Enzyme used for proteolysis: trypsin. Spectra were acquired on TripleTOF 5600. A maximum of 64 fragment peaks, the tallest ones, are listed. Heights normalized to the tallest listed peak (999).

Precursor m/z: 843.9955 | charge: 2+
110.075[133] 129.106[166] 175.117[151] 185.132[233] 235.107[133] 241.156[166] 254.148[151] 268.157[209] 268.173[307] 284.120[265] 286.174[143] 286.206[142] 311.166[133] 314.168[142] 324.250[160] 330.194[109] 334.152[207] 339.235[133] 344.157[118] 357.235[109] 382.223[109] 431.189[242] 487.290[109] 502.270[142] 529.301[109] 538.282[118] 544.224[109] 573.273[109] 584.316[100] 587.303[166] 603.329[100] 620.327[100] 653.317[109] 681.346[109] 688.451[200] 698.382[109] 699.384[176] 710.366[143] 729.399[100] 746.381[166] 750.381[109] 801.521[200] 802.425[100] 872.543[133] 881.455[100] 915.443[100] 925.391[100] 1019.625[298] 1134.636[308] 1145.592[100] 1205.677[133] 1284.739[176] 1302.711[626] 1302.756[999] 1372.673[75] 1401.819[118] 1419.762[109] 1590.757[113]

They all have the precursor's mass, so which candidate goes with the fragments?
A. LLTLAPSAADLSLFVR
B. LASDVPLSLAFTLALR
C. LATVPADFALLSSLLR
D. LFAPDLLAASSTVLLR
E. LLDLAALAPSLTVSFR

Best fit: C
Match counts for b and y ions: 1 for A, 2 for B, 10 for C, 1 for D and 1 for E.

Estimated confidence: firm, 99%
Peak assignments:
y1: 175.117
b2: 185.132
b3: 286.174
internal PADF: 431.189
y7: 801.521
y8: 872.543
y9: 1019.625
y10: 1134.636
y11: 1205.677
y12-H2O: 1284.739
y12: 1302.756
y13: 1401.819